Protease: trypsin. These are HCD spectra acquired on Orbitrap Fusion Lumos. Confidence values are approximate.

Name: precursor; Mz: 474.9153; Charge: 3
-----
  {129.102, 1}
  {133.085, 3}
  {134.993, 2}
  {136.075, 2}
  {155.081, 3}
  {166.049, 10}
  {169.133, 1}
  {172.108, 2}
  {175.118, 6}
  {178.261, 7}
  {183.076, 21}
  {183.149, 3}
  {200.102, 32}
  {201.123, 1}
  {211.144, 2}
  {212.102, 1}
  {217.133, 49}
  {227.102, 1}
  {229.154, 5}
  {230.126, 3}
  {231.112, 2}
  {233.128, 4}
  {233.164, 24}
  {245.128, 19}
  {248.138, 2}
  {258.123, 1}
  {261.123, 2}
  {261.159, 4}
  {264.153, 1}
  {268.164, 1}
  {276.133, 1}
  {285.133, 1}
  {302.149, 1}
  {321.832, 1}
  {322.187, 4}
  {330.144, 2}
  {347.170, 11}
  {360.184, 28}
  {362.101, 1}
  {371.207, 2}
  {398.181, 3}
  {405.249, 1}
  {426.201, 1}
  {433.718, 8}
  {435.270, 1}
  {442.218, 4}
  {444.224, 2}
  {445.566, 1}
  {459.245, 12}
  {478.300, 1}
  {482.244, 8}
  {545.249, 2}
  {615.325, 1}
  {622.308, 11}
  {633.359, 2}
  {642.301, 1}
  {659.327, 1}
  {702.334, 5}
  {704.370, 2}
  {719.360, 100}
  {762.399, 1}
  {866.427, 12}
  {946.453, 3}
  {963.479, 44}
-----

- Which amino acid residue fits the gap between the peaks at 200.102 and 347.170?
  Between the peaks lies a gap of 147.068, matching phenylalanine (F), for which the residue mass is 147.068.

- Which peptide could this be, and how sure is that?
  #1 AQFIPFPYHFR, 0.99

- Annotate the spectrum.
  719.360 (y(5)); 217.133 (internal-PF-CO); 963.479 (y(7)); 200.102 (b(2)); 360.184 (y(5)^2+); 233.164 (internal-FI-CO); 183.076 (b(2)-NH3); 245.128 (internal-PF); 866.427 (y(6)); 459.245 (y(3)); 347.170 (b(3)); 622.308 (y(4)); 482.244 (y(7)^2+); 433.718 (y(6)^2+); 175.118 (y(1)); 702.334 (y(5)-NH3); 261.159 (internal-FI); 442.218 (y(3)-NH3); 322.187 (y(2)); 233.128 (internal-PY-CO); 183.149 (internal-IP-CO); 946.453 (y(7)-NH3); 230.126 (y(3)^2+); 398.181 (internal-PYH); 704.370 (b(6)); 330.144 (b(3)-NH3); 136.075 (immonium Y); 211.144 (internal-IP); 172.108 (a(2)); 545.249 (internal-FPYH); 248.138 (internal-QF-CO); 261.123 (internal-PY); 276.133 (internal-QF); 642.301 (internal-PFPYH); 285.133 (internal-HF)